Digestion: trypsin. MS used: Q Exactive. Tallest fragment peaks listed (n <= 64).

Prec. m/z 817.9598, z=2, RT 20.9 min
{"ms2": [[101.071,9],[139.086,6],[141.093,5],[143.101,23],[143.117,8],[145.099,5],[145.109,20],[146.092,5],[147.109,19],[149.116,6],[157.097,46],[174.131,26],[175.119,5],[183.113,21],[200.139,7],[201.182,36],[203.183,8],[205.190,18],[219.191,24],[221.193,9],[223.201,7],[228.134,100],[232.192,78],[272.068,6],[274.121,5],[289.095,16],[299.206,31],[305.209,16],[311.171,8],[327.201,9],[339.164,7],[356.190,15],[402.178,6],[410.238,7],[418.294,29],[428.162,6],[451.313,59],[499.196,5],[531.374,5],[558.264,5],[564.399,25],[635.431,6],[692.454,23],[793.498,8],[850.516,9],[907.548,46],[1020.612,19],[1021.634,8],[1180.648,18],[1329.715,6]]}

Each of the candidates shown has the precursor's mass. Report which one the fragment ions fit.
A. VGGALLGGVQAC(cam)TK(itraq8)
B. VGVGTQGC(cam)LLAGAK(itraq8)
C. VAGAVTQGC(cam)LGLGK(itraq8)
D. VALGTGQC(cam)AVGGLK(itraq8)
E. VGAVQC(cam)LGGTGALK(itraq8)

The peptide is VGAVQC(cam)LGGTGALK(itraq8) (E).

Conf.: high
What each peak is:
m/z 101.071: immonium Q
m/z 139.086: b2-H2O
m/z 157.097: b2
m/z 200.139: a3
m/z 228.134: b3
m/z 274.121: C(cam)L internal
m/z 289.095: QC(cam) internal
m/z 299.206: a4
m/z 305.209: tag ion
m/z 327.201: b4
m/z 356.190: GAVQ internal
m/z 402.178: QC(cam)L internal
m/z 451.313: y1
m/z 564.399: y2
m/z 635.431: y3
m/z 692.454: y4
m/z 793.498: y5
m/z 850.516: y6
m/z 907.548: y7
m/z 1020.612: y8
m/z 1180.648: y9